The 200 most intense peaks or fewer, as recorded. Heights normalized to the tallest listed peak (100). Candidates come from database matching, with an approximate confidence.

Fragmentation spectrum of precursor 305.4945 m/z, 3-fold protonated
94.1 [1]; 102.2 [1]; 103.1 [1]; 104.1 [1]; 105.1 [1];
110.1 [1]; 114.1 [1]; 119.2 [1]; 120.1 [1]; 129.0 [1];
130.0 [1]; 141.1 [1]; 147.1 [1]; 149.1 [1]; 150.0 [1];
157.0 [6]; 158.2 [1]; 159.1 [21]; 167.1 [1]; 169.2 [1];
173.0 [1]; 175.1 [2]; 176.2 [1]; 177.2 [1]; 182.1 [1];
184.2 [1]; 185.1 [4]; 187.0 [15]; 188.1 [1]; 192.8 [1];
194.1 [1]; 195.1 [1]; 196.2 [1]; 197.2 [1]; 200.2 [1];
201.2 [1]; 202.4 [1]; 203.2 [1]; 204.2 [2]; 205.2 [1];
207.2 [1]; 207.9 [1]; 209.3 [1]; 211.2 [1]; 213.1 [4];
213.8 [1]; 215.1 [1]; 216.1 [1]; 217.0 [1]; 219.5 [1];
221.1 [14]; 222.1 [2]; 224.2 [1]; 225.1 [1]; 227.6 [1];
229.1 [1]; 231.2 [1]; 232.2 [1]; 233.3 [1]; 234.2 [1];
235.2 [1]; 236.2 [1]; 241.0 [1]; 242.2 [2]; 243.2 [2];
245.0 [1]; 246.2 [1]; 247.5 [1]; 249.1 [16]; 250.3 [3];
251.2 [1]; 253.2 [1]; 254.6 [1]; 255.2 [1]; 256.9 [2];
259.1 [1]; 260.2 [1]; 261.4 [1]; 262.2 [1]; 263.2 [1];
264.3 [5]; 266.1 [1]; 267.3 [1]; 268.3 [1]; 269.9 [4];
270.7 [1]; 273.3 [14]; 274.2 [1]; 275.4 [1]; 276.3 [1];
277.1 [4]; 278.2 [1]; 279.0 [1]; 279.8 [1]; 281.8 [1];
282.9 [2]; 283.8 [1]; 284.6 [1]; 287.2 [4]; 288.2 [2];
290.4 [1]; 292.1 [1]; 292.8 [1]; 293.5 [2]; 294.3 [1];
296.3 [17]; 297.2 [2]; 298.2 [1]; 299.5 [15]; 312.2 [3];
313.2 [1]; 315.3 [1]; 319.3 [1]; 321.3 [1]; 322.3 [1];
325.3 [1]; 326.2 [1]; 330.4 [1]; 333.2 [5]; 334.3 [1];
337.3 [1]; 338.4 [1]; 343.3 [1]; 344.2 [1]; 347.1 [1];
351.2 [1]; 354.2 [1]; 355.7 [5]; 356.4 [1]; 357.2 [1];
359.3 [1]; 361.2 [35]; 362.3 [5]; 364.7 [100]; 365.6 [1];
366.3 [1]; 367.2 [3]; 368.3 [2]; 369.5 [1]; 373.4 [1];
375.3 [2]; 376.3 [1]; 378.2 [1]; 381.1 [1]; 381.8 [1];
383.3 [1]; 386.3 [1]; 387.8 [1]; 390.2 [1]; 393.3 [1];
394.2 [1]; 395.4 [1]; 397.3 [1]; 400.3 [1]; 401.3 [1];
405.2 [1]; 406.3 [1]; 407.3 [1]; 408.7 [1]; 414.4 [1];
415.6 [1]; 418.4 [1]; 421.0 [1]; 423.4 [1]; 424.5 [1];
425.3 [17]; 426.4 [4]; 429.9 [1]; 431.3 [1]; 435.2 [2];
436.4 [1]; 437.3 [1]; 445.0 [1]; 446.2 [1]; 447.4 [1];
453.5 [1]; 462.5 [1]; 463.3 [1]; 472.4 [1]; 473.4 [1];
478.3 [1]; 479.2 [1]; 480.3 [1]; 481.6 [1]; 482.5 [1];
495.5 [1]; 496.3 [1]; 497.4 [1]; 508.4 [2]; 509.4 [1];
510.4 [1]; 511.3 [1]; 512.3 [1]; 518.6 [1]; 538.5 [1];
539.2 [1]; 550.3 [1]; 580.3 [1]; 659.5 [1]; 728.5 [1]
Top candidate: SVSEHSIR (prob. 98%)
Mass error: -0.1 ppm; Intensity explained: 37%; Bonds covered: 1 of 7; Stretches of unproven order: S1-V2, S3-R8
Peak annotations: {"364.7": "y6^2", "159.1": "a2", "299.5": "prec-H2O^3", "187.0": "b2", "157.0": "y1-H2O", "312.2": "y5-H2O^2"}

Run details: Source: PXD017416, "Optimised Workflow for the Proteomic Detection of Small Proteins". Derived from Bacillus subtilis subsp. subtilis str. 168. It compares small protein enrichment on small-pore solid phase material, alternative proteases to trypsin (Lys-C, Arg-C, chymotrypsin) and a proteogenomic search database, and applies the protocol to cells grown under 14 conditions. Experimental condition: strain: 168 trp+; material: cells; extract: trypsin digest; method: LTQ Orbitrap Elite, CID. For digestion, trypsin was used. The peptide ions were fragmented by CID. MS2 resolution: low (0.5 m/z tolerance).